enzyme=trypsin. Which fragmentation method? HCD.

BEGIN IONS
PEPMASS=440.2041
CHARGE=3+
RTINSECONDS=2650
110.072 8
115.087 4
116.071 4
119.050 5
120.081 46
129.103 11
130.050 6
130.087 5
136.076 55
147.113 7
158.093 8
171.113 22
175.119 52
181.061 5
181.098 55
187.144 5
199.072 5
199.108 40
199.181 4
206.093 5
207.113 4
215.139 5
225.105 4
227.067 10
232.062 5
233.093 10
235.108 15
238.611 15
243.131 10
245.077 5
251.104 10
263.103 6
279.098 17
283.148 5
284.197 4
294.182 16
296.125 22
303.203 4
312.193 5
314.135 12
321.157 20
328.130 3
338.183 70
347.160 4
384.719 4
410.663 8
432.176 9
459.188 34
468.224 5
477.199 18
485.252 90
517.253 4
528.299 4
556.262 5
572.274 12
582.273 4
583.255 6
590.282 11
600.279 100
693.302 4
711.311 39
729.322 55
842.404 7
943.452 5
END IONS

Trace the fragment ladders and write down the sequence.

The precursor is at m/z 440.2041, its charge is 3+, and its neutral mass is 1317.590 Da.

The y series goes from the C-terminus, and its starting value is water plus a proton (19.018):
y1 175.119: +156.101 = R
y2 338.183: +163.064 = Y
y3 485.252: +147.069 = F
y4 600.279: +115.027 = D
y5 729.322: +129.043 = E
y6 842.404: +113.082 = L/I
y7 943.452: +101.048 = T
Spacing between the final y ion and MH+: 375.15 = a stretch of undetermined residues

b ions: N-terminus first, starting mass one proton (1.007):
b2 279.098: +278.091 = possibly D + Y, or F + M, or M + M(+15.99)
b4 477.199: +198.101 = possibly P + T
b5 590.282: +113.083 = L/I

The complement of y 943.452 lies 97.06 from b 279.098: P

Together the steps give <278.091>PTLEDFYR, with each open stretch written as its mass. L is written for L/I.

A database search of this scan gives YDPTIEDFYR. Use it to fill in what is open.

278.091 Da is YD, whose residues add up to 278.090.
The peptide's calculated mass is 1317.588 Da.

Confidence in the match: near certain
Annotated peaks: 120.08 -> immonium F; 136.08 -> immonium Y; 158.09 -> y1-NH3; 171.11 -> internal PT-CO; 175.12 -> y1; 181.10 -> internal PT-H2O; 187.14 -> internal TI-CO; 199.11 -> internal PT; 215.14 -> internal TI; 227.07 -> internal ED-H2O; 235.11 -> internal DF-CO; 243.13 -> y3²⁺; 245.08 -> internal ED; 251.10 -> a2; 263.10 -> internal DF; 279.10 -> b2; 294.18 -> internal PTI-H2O; 296.13 -> internal DPT-H2O; 312.19 -> internal PTI; 314.14 -> internal DPT; 321.16 -> y2-NH3; 338.18 -> y2; 459.19 -> b4-H2O; 468.22 -> y3-NH3; 477.20 -> b4; 485.25 -> y3; 556.26 -> internal PTIED; 572.27 -> b5-H2O; 582.27 -> y4-H2O; 583.26 -> y4-NH3; 590.28 -> b5; 600.28 -> y4; 711.31 -> y5-H2O; 729.32 -> y5; 842.40 -> y6; 943.45 -> y7